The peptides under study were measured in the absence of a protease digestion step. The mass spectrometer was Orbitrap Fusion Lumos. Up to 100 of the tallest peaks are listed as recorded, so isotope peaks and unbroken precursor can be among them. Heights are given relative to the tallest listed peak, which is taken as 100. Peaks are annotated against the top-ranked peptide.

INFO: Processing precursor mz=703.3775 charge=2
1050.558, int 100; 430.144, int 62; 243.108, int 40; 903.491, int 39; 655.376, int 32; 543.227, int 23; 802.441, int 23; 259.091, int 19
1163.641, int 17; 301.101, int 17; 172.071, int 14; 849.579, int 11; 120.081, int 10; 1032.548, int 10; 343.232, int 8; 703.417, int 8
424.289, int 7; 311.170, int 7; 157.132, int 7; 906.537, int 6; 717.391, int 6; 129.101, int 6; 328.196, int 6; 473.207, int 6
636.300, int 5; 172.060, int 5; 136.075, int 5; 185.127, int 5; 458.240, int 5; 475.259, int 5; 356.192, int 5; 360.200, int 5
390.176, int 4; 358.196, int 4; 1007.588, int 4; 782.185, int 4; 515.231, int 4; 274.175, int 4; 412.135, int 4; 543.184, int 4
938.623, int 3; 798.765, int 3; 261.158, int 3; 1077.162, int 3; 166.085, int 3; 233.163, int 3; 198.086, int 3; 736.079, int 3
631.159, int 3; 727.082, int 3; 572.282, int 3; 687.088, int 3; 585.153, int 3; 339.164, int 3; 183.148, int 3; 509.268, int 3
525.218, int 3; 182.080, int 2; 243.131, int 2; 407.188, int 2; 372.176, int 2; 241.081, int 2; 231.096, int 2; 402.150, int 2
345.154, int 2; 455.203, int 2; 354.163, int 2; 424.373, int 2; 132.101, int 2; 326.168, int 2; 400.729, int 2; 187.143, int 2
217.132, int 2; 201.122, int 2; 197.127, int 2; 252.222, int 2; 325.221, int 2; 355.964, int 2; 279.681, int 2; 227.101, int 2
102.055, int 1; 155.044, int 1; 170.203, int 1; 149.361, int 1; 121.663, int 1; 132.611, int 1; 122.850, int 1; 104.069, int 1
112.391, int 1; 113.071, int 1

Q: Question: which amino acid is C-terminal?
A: K, that is, lysine.

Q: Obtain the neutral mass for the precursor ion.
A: The value is 1404.740 Da, the product of (m/z − 1.00728) and 2.

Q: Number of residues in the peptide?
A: Length: 13 residues.

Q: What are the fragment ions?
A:
- 343.23: y3
- 655.38: y6
- 802.44: y7
- 903.49: y8
- 1050.56: y9
- 1163.64: y10
- 172.07: b2
- 243.11: b3
- 356.19: b4
- 129.10: y1-18
- 325.22: y3-18
- 1032.55: y9-18
- 155.04: b2-17
- 339.16: b4-17
- 328.20: a4
- 157.13: internal AI-28
- 185.13: internal AI
- 197.13: internal PV
- 233.16: internal IF-28
- 261.16: internal IF
- 509.27: internal PNTPV
- 120.08: Imm-F

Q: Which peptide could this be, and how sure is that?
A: GNAIFTFPNTPVK
Confidence in the match: confident

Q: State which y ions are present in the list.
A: y3, y6, y7, y8, y9 and y10.

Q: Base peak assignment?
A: m/z 1050.558 corresponds to y9, i.e. the last 9 residues (FTFPNTPVK), charge 1+.

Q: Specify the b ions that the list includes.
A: b2, b3 and b4.